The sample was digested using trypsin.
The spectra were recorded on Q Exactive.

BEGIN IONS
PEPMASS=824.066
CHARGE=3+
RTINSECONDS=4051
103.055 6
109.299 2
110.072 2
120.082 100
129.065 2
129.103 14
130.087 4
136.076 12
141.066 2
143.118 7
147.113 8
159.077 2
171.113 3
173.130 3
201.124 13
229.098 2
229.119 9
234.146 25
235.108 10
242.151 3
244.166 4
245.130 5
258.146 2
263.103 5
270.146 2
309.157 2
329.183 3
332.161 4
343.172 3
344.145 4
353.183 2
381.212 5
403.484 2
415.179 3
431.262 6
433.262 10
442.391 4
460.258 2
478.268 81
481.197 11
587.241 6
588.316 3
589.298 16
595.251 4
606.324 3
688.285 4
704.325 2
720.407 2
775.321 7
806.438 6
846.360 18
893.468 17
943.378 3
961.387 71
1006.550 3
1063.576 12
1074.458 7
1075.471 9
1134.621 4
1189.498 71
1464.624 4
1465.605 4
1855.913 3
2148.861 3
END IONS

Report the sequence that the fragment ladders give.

The precursor appears at m/z 824.066 with charge 3+; its neutral mass is 2469.176 Da.

y series, C-terminal end first, starting from the mass of water plus a proton (19.018):
y1 147.113: +128.095 = K
y2 234.146: +87.033 = S
y3 381.212: +147.066 = F
y4 478.268: +97.056 = P
y5 606.324: +128.056 = Q
y7 806.438: +200.114 = maybe L/I + S, or T + V; order not shown
y8 893.468: +87.030 = S
y9 1006.550: +113.082 = L/I
y10 1063.576: +57.026 = G
y11 1134.621: +71.045 = A
Intact peptide (MH+) less the final y ion: 1335.56 = an unassigned stretch

The b series is read from the N-terminus and starts from a proton (1.007):
b 343.172: +342.165 = maybe R + W; order not shown
b 587.241: +244.069 = maybe D + E, or M(+15.99) + P; order not shown
b 688.285: +101.044 = T
b 775.321: +87.036 = S
b 846.360: +71.039 = A
b 961.387: +115.027 = D
b 1074.458: +113.071 = L/I
b 1189.498: +115.040 = D
b 1464.624: +275.126 = maybe F + Q, or K + M(+15.99); order not shown

Between the cleavages of b 1189.498 and y 1134.621, by the precursor mass: 147.07 = F

Putting the steps together: [342.165 Da][244.069 Da]TSADLDFAGLS[200.114 Da]QPFSK. This is not a full sequence. I and L are not distinguished.

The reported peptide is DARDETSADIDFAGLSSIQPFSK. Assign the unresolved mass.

342.165 = DAR (calculated 342.165)
244.069 = DE (calculated 244.070)
200.114 = SI (calculated 200.116)
Total: 2469.166 Da calculated, 2469.176 Da from the precursor.

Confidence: 99%
Annotated peaks: 120.08 -> immonium F; 129.07 -> internal AG; 129.10 -> y1-H2O; 130.09 -> y1-NH3; 143.12 -> internal GL-CO; 147.11 -> y1; 159.08 -> a2; 171.11 -> internal GL; 173.13 -> internal LS-CO; 201.12 -> internal LS; 229.12 -> internal DI; 234.15 -> y2; 235.11 -> internal FS; 242.15 -> internal IQ; 245.13 -> internal PF; 258.15 -> internal GLS; 263.10 -> internal DF; 329.18 -> internal SIQ; 332.16 -> internal PFS; 343.17 -> b3; 344.15 -> internal DID; 381.21 -> y3; 415.18 -> internal ADID; 460.26 -> y4-H2O; 478.27 -> y4; 481.20 -> b9^2; 587.24 -> b5; 588.32 -> y5-H2O; 589.30 -> y5-NH3; 595.25 -> b11^2; 606.32 -> y5; 688.29 -> b6; 775.32 -> b7; 806.44 -> y7; 846.36 -> b8; 893.47 -> y8; 943.38 -> b9-H2O; 961.39 -> b9; 1006.55 -> y9; 1063.58 -> y10; 1074.46 -> b10; 1075.47 -> b10 M+1; 1134.62 -> y11; 1189.50 -> b11; 1464.62 -> b14